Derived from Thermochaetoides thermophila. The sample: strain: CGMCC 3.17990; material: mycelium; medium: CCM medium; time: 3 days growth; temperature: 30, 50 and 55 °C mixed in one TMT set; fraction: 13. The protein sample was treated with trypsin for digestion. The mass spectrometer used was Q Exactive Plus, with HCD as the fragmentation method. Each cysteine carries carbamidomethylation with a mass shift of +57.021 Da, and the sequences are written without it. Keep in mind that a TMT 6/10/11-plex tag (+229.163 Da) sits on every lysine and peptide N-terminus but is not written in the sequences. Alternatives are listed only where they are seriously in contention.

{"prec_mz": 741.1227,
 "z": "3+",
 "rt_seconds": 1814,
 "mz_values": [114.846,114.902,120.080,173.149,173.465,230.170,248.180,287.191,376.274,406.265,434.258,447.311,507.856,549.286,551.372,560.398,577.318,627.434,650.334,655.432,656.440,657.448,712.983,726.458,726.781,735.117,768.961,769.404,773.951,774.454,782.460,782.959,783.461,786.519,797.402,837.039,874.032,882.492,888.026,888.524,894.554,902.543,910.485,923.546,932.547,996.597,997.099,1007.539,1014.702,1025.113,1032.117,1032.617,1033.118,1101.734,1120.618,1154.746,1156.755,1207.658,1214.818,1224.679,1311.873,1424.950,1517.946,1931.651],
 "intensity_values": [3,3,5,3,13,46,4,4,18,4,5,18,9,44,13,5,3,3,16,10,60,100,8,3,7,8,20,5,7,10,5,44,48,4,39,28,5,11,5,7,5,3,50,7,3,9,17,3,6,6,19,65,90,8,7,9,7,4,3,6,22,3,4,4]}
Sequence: GFDTFLPLSKPIAK
Match confidence: 99%
Other possibilities: none in contention
Modified residues: only the fixed ones
Elemental formula: C98[13C]12H176N19[15N]3O25
Theoretical neutral mass: 2220.3491 Da
Precursor error: -1.3 ppm
Matched intensity: 69%
Species: Chaetomium thermophilum
Precursor neutral mass: 2220.346 Da
Fragment matches: [(120.080, "F immonium"), (230.170, "tag ion"), (287.191, "b1"), (376.274, "y1"), (406.265, "a2"), (434.258, "b2"), (447.311, "y2"), (507.856, "y5^2"), (549.286, "b3"), (551.372, "y6^2"), (560.398, "y3"), (650.334, "b4"), (655.432, "int. PLSK"), (656.440, "y8^2"), (657.448, "y4"), (712.983, "y9^2"), (735.117, "prec-H2O^3"), (769.404, "a5"), (773.951, "b10-H2O^2"), (774.454, "b10-H2O^2 isotope"), (782.959, "b10^2"), (783.461, "b10^2 isotope"), (786.519, "y10^2"), (797.402, "b5"), (837.039, "y11^2"), (882.492, "a6"), (888.026, "b12^2"), (888.524, "b12^2 isotope"), (894.554, "y12^2"), (910.485, "b6"), (923.546, "b13^2"), (1007.539, "b7"), (1014.702, "y5"), (1101.734, "y6"), (1120.618, "b8"), (1207.658, "b9"), (1214.818, "y7"), (1311.873, "y8"), (1424.950, "y9")]